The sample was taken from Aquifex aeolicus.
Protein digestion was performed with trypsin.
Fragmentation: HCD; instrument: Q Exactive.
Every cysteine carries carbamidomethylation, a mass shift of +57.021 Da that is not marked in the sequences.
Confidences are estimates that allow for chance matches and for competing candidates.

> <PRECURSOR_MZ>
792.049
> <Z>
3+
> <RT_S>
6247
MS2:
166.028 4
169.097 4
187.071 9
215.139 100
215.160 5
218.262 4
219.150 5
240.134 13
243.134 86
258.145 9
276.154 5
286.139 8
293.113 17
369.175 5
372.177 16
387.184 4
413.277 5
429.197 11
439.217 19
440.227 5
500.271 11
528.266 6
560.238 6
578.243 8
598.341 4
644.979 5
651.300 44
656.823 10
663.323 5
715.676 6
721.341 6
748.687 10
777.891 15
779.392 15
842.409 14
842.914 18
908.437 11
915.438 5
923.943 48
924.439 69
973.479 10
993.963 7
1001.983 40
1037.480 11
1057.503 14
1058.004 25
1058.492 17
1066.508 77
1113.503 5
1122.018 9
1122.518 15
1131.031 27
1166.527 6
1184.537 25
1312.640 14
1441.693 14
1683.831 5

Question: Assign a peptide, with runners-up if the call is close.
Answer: LEEGVYEIEKFEEKPDYEK (high)

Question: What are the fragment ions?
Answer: 276.154 [y2], 439.217 [y3], 651.300 [y5], 779.392 [y6], 908.437 [y7], 1037.480 [y8], 1184.537 [y9], 1312.640 [y10], 656.823 [y10++], 1441.693 [y11], 721.341 [y11++], 777.891 [y12++], 1683.831 [y13], 842.409 [y13++], 923.943 [y14++], 973.479 [y15++], 1001.983 [y16++], 1066.508 [y17++], 1131.031 [y18++], 243.134 [b2], 372.177 [b3], 429.197 [b4], 528.266 [b5], 258.145 [y2-H2O], 1166.527 [y9-H2O], 1057.503 [y17-H2O++], 1058.004 [y17-NH3++], 1122.018 [y18-H2O++], 1122.518 [y18-NH3++], 915.438 [b8-H2O], 215.139 [a2], 500.271 [a5], 187.071 [int EG], 286.139 [int EGV], 293.113 [int YE], 369.175 [int EEK-H2O], 387.184 [int EEK], 842.914 [y13++ 13C], 924.439 [y14++ 13C]

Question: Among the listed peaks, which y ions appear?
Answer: y2, y3, y5, y6, y7, y8, y9, y10, y11, y12, y13, y14, y15, y16, y17 and y18.

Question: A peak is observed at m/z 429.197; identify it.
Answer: You are looking at b4 at m/z 429.197, which corresponds to the first 4 residues (LEEG), charge 1+.